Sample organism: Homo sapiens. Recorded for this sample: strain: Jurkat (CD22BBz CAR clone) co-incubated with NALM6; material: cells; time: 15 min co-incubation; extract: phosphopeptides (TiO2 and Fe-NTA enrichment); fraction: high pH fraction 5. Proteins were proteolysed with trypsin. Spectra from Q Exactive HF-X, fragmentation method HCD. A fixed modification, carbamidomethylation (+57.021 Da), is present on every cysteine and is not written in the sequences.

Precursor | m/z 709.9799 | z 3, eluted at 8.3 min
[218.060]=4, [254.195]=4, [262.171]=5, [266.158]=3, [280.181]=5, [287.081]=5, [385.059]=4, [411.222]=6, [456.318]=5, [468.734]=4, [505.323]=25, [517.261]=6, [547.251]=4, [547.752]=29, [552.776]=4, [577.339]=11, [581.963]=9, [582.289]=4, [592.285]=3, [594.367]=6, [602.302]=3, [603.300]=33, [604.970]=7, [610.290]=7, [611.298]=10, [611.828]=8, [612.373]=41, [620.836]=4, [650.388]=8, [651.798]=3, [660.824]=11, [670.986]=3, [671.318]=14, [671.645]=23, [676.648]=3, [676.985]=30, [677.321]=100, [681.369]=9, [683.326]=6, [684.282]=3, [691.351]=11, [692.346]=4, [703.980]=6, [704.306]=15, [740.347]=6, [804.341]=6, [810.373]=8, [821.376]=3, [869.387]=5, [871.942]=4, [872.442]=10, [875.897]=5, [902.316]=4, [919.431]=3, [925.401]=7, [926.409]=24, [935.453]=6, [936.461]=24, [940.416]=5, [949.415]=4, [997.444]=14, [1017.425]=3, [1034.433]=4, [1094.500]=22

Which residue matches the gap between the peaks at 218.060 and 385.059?
The spacing of 166.999 matches serine (S) with phosphorylation, whose residue mass is 166.998.

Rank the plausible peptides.
CGS(ph)PR(+6)EEK(+4)PAGEEAEMEK(+4), confident, 99%

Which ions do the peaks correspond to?
218.060 is b2, 262.171 is y2-H2O, 280.181 is y2, 287.081 is b3-H3PO4, 385.059 is b3, 411.222 is y3, 468.734 is b8-H3PO4++, 517.261 is b9-H3PO4++, 547.752 is y10++, 552.776 is b10-H3PO4++, 581.963 is y15+++, 611.298 is y5, 650.388 is internal-PR(+6)EEK(+4), 677.321 is parent-H3PO4+++, 703.980 is parent-H2O+++, 704.306 is parent-NH3+++, 740.347 is y6, 804.341 is b7-H3PO4, 810.373 is b15-H3PO4++, 869.387 is y7, 872.442 is y15++, 875.897 is b16-H3PO4++, 902.316 is b7, 926.409 is y8, 936.461 is b8-H3PO4, 940.416 is b17-H3PO4++, 997.444 is y9, 1034.433 is b8, 1094.500 is y10